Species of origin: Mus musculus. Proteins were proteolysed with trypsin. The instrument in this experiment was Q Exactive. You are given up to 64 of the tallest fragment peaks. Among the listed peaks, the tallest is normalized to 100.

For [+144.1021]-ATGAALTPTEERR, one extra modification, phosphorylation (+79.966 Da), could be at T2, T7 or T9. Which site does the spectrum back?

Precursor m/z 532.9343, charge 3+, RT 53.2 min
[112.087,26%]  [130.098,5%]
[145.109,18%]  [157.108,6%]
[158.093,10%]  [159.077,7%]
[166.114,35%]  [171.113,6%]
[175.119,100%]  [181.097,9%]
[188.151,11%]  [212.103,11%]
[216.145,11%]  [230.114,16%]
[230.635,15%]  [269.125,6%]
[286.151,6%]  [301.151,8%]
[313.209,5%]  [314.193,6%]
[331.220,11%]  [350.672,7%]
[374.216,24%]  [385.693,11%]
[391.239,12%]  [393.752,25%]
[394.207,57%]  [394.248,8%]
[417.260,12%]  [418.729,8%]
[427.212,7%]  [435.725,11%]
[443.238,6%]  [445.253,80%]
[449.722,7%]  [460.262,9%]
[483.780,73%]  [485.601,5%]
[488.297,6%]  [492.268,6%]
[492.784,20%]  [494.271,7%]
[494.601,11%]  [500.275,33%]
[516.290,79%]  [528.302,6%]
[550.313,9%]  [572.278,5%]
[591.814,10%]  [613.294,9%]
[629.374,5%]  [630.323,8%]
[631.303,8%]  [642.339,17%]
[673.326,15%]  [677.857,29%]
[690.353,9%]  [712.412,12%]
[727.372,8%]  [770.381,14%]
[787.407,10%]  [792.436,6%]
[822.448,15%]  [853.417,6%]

The modified residue is T7: [+144.1021]-ATGAALT[+79.9663]PTEERR. On the basis of y6++ at 394.207, y5 at 690.353 and y6 at 787.407, the site that fits is T7, not T9. The ions b3 at 374.216, b4 at 445.253 and b5 at 516.290 fit T7 and not T2.

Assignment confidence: 99%
Matched peaks: y1 = 175.12; y2 = 331.22; y2++ = 166.11; y3 = 460.26; y3++ = 230.64; y5 = 690.35; y6 = 787.41; y6++ = 394.21; b1 = 216.15; b3 = 374.22; b4 = 445.25; b5 = 516.29; b6 = 629.37; y1-H2O = 157.11; y1-NH3 = 158.09; y2-H2O = 313.21; y2-NH3 = 314.19; y3-NH3 = 443.24; y4-NH3 = 572.28; y4-H2O++ = 286.15; y5-NH3 = 673.33; y6-NH3 = 770.38; y6-NH3++ = 385.69; y7-H3PO4++ = 435.73; y8-H3PO4++ = 492.27; y11-H3PO4++ = 591.81; y12-H3PO4++ = 642.34; b7-H3PO4 = 712.41; a1 = 188.15; a4 = 417.26; a5 = 488.30; p-H3PO4+++ = 500.28; int. TG = 159.08; int. TGA-H2O = 212.10; int. TGA = 230.11; int. TGAA = 301.15; int. PTEER = 613.29; Imm-R-NH3 = 112.09; cleaved tag = 145.11